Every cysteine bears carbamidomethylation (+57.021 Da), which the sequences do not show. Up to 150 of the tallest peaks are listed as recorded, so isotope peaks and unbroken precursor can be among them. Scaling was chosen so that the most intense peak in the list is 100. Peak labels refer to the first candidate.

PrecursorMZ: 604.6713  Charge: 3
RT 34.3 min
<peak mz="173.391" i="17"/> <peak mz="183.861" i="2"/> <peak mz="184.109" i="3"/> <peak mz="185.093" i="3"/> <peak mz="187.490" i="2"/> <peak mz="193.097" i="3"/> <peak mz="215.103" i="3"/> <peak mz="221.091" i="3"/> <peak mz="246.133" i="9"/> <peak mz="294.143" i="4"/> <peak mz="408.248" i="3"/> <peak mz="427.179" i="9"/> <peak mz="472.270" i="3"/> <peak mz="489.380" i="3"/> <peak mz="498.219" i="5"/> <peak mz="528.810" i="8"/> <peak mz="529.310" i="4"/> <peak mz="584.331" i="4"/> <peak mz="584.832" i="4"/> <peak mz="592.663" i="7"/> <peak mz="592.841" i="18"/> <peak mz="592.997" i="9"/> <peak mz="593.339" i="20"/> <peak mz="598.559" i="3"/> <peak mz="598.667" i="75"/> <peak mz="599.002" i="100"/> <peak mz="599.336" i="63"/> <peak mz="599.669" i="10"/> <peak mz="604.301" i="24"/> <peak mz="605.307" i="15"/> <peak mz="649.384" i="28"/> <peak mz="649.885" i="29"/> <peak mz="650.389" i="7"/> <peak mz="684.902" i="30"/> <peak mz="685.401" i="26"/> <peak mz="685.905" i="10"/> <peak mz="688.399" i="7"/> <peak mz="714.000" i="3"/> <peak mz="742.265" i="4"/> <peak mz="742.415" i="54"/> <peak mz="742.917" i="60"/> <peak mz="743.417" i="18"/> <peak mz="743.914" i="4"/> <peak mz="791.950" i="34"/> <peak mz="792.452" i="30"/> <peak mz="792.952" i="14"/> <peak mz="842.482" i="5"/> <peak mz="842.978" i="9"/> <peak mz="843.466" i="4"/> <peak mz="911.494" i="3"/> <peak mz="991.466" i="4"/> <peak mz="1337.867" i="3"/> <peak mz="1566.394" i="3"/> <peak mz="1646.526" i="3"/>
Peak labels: internal VD at 215.103; b4-17 at 427.179; y7(2+) at 472.270; b5-17 at 498.219; y8(2+) at 528.810; y8(2+)+i at 529.310; y9-17(2+) at 584.331; y9-17(2+)+i at 584.832; y9(2+) at 592.841; y9(2+)+i at 593.339; p-18(3+) at 598.667; p-17(3+) at 599.002; p-17(3+)+i at 599.336; p-17(3+)+2i at 599.669; y10(2+) at 649.384; y10(2+)+i at 649.885; y10(2+)+2i at 650.389; y11(2+) at 684.902; y11(2+)+i at 685.401; y11(2+)+2i at 685.905; y12(2+) at 742.415; y12(2+)+i at 742.917; y12(2+)+2i at 743.417; y12(2+)+3i at 743.914; y13(2+) at 791.950; y13(2+)+i at 792.452; y13(2+)+2i at 792.952
Suggested sequence: QTVDALQLEIQELRR (prob. 0.99)
Calculated mass: 1810.9901 Da; Matched intensity: 81%; Backbone bonds with an ion: 7 of 14; From protein: AAA ATPase forming ring-shaped complexes (mpa, A0A0D8FXC0); Residues: 18-32; Precursor neutral mass: 1810.992 Da; Order not shown by the fragments: Q1-T2, E9-R15

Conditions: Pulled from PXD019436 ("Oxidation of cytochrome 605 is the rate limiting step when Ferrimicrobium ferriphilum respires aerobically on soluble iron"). Organism(s): Ferrimicrobium acidiphilum DSM 19497. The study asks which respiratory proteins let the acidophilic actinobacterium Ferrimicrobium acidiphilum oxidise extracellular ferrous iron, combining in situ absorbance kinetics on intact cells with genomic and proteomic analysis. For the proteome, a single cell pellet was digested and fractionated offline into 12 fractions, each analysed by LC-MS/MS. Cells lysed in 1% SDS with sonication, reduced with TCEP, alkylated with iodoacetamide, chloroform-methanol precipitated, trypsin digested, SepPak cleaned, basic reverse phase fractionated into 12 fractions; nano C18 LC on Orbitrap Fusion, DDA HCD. Experimental condition: run type: fraction series; strain: DSM 19497; material: cells; fraction: basic reverse phase fraction 09. Proteolysis was carried out with trypsin. The fragmentation method was HCD, and the measurements were made on Orbitrap Fusion.